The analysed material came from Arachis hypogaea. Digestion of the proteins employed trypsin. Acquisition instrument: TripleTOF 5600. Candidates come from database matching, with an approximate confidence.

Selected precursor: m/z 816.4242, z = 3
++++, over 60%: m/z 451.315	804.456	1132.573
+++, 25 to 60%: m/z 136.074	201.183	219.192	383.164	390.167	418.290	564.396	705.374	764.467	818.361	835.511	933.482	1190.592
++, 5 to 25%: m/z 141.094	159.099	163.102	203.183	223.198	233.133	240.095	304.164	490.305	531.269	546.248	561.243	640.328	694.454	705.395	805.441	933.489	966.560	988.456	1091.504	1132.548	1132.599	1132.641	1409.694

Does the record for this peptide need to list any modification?
Yes, as follows: an iTRAQ 8-plex tag on the N-terminus and an iTRAQ 8-plex tag on K17.

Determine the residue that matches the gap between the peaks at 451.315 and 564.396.
Observed 113.081, residue mass 113.084, matched to leucine or isoleucine (L/I).

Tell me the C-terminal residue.
Lysine (K).

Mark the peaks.
451.315 → y1 +K[+304.2054]
564.396 → y2 +I
764.467 → y4 +AE
835.511 → y5 +A
966.560 → y6 +M
705.374 → b4
804.456 → b5 +V
933.489 → b6 +E
1132.599 → b8 +QA

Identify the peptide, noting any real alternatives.
[+304.2054]-NATNVEQAFMAMAAEIK[+304.2054] [99%]